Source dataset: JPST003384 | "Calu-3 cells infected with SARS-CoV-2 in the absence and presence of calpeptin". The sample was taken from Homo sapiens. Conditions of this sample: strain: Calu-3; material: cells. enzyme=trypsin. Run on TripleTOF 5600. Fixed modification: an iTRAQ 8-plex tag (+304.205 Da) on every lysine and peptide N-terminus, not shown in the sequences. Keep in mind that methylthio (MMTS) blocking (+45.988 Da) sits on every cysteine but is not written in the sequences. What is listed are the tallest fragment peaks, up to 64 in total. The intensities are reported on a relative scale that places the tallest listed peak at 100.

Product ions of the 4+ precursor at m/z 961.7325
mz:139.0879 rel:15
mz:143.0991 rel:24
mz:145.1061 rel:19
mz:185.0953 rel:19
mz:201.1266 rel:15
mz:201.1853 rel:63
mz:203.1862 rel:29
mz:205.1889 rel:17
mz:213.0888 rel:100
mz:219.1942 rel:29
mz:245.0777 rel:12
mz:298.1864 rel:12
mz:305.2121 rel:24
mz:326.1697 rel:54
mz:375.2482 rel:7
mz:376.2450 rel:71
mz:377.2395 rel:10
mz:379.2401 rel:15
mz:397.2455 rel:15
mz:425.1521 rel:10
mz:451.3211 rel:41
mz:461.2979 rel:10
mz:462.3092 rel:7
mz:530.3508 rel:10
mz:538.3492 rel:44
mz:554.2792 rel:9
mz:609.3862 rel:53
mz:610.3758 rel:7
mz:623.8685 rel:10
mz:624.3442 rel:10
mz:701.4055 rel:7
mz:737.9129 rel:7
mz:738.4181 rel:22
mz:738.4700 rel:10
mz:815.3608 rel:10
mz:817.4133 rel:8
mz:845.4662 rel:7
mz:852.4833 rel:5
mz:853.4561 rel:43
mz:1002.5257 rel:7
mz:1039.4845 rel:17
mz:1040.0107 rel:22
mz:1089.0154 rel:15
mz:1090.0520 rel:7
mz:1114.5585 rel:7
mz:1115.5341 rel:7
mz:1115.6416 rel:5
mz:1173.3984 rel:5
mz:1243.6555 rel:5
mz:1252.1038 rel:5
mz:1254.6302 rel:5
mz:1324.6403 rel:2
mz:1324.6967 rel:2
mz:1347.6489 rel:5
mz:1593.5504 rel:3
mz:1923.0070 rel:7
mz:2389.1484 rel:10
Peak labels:
* 305.21 = whole tag
* 326.17 = int PDL
* 376.25 = b1+
* 451.32 = y1+
* 538.35 = y2+
* 554.28 = int PDLVE
* 609.39 = y3+
* 623.87 = b6++
* 737.91 = b8++
* 738.42 = y4+
* 853.46 = y5+
* 1039.48 = b13++
* 1114.56 = y7+
* 2389.15 = b16+
First choice: APKPEDIDEEDDDVPDLVENFDEASK (confidence 90%)
Modified residues: only the fixed ones
Monoisotopic mass: 3842.8990 Da
Share of listed intensity explained: 41%
Bonds covered: 11 of 25
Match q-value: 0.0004
Organism: Homo sapiens
Observed mass: 3842.901 Da
Order not fixed by the main ion series: P2-D6, I7-D8, E9-D13, V14-D16, L17-E19, N20-F21